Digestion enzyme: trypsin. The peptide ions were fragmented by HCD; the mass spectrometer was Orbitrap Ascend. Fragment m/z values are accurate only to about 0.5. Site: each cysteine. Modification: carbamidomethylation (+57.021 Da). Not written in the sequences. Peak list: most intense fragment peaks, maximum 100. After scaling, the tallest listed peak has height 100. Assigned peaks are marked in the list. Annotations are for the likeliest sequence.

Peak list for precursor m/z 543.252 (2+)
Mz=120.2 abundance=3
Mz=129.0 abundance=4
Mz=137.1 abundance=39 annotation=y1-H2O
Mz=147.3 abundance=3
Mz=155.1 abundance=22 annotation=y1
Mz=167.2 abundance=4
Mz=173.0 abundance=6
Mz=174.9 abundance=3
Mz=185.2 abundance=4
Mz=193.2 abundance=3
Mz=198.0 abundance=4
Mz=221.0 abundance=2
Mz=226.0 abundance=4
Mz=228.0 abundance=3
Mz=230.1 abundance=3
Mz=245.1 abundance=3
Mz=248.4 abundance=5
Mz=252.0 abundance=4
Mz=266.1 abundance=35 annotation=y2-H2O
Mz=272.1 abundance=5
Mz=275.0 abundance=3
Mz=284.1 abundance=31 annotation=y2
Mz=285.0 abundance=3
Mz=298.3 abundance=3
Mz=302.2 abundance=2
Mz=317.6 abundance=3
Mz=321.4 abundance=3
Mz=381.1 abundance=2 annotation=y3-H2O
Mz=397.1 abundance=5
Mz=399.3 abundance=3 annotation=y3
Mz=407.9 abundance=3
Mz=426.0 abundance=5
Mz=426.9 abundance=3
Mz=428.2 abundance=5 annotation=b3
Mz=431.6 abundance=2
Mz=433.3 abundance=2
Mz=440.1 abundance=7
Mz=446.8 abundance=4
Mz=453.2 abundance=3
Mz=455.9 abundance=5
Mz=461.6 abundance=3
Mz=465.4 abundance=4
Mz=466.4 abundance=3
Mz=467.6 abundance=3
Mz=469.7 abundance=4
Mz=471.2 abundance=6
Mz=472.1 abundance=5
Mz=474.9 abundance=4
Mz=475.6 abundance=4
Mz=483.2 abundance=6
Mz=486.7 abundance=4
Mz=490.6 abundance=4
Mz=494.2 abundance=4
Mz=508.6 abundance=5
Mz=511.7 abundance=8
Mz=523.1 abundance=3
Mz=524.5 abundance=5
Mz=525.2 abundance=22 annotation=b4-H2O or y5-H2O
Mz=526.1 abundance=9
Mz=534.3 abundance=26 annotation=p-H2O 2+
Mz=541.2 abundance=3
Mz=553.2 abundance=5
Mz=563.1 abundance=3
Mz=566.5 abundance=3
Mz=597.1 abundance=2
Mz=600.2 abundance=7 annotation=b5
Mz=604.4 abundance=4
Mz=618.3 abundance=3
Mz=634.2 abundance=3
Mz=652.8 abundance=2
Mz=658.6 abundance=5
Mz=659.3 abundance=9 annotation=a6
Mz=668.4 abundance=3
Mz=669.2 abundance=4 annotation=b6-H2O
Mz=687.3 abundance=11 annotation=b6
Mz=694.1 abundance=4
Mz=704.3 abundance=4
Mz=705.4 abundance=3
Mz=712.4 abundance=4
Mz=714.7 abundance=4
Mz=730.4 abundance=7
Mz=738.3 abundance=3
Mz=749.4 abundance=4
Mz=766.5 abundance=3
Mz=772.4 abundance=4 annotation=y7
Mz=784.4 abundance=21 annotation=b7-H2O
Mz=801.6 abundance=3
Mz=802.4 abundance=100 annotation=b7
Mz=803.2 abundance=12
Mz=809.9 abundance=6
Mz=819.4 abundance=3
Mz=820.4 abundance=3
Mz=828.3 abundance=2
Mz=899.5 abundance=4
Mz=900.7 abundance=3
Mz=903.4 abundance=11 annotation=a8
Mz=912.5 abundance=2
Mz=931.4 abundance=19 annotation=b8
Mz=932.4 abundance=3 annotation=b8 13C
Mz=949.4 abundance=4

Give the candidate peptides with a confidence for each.
* R(+10)FNDGSDEK(+8) (0.99)

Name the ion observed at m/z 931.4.
The ion b8 gives the peak at m/z 931.4; it corresponds to the first 8 residues (RFNDGSDE), charge 1+.

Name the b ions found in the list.
b3, b5, b6, b7 and b8.